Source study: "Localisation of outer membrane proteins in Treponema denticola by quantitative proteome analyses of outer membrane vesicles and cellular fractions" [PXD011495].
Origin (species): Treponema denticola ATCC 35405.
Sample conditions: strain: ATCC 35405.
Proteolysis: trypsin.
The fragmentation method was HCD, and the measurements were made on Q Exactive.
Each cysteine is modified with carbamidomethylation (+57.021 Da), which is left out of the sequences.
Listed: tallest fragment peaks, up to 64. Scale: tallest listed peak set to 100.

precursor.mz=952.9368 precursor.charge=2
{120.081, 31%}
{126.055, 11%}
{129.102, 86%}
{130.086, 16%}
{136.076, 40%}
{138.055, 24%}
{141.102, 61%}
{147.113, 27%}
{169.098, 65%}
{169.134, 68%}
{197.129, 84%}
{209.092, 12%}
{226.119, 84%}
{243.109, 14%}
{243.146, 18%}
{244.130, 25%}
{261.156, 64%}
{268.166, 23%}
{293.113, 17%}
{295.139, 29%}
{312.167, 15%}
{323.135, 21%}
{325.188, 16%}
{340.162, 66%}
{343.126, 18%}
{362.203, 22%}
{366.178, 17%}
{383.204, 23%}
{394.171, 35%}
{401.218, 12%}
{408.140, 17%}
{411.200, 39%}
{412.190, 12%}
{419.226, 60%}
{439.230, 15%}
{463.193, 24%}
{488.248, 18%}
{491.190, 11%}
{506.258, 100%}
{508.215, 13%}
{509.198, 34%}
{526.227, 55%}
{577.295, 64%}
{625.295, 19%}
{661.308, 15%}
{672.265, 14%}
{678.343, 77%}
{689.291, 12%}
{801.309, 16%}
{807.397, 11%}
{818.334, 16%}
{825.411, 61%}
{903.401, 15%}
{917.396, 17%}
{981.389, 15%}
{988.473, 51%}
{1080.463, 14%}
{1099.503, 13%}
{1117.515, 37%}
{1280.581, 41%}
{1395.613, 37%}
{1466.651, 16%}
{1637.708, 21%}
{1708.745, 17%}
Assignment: VPAGNADYEYFTASGTNK
Confidence: 99%
PTMs: none
Precursor mass error: +0.1 ppm
Intensity explained: 82%
Bonds covered: 17 of 17
Neutral mass: 1903.859 Da
Residues the ladder does not order: none
Peak assignments:
* 120.081 = imm F
* 129.102 = y(1)-H2O
* 130.086 = y(1)-NH3
* 136.076 = imm Y
* 141.102 = int. PA-CO
* 147.113 = y(1)
* 169.098 = int. PA
* 169.134 = a(2)
* 197.129 = b(2)
* 226.119 = int. PAG
* 243.109 = int. AGN
* 243.146 = y(2)-H2O
* 244.130 = y(2)-NH3
* 261.156 = y(2)
* 268.166 = b(3)
* 293.113 = int. YE
* 325.188 = b(4)
* 340.162 = int. PAGN
* 362.203 = y(3)
* 401.218 = y(4)-H2O
* 408.140 = int. DYE
* 411.200 = int. PAGNA
* 412.190 = int. YFT
* 419.226 = y(4)
* 439.230 = b(5)
* 488.248 = y(5)-H2O
* 506.258 = y(5)
* 526.227 = int. PAGNAD
* 577.295 = y(6)
* 625.295 = b(7)
* 678.343 = y(7)
* 807.397 = y(8)-H2O
* 825.411 = y(8)
* 903.401 = y(17)^2
* 917.396 = b(9)
* 988.473 = y(9)
* 1080.463 = b(10)
* 1099.503 = y(10)-H2O
* 1117.515 = y(10)
* 1280.581 = y(11)
* 1395.613 = y(12)
* 1466.651 = y(13)
* 1637.708 = y(15)
* 1708.745 = y(16)